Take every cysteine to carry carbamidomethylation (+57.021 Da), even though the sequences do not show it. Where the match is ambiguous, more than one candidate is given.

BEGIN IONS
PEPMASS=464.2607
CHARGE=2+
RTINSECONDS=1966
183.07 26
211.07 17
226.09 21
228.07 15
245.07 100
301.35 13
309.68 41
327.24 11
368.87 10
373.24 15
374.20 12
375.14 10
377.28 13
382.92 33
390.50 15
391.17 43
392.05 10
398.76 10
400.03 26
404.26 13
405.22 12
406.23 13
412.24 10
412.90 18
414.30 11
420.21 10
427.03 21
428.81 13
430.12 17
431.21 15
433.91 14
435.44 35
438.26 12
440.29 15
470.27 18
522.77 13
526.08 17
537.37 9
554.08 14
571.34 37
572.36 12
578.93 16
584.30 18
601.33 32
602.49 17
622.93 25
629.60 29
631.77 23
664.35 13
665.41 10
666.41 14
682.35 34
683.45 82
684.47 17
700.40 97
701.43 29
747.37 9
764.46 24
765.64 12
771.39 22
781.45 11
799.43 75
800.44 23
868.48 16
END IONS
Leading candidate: KVETPKPE
How sure: 99%
Calculated monoisotopic mass: 926.5073 Da | Precursor error: -0.5 ppm | Share of listed intensity explained: 41% | Protein: Coronin-like protein crn1 (crn1, O13923) | Location: 424-431 | Observed mass: 926.507 Da
Assignments: b2-NH3+ at 211.07, b2+ or y2-NH3+ at 228.07, y2+ at 245.07, y3+ at 373.24, b4-H2O+ at 440.29, y4+ at 470.27, b5-H2O+ at 537.37, y5+ at 571.34, y5+ iso1 at 572.36, b6-NH3+ at 666.41, b6+ at 683.45, b6+ iso1 at 684.47, y6+ at 700.40, y6+ iso1 at 701.43, y7-H2O+ at 781.45, y7+ at 799.43, y7+ iso1 at 800.44

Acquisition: The sample material stems from Schizosaccharomyces pombe OY26. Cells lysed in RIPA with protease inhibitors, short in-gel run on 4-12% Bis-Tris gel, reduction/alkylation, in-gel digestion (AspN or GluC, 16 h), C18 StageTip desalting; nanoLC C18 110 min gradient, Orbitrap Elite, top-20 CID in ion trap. Recorded for this sample: strain: oy26; material: whole cell lysate; extract: in-gel digest with GluC. The peptides come from proteins digested with Glu-C. Acquired on LTQ Orbitrap Elite with CID. Fragment masses are of low resolution, good to about 0.5 m/z.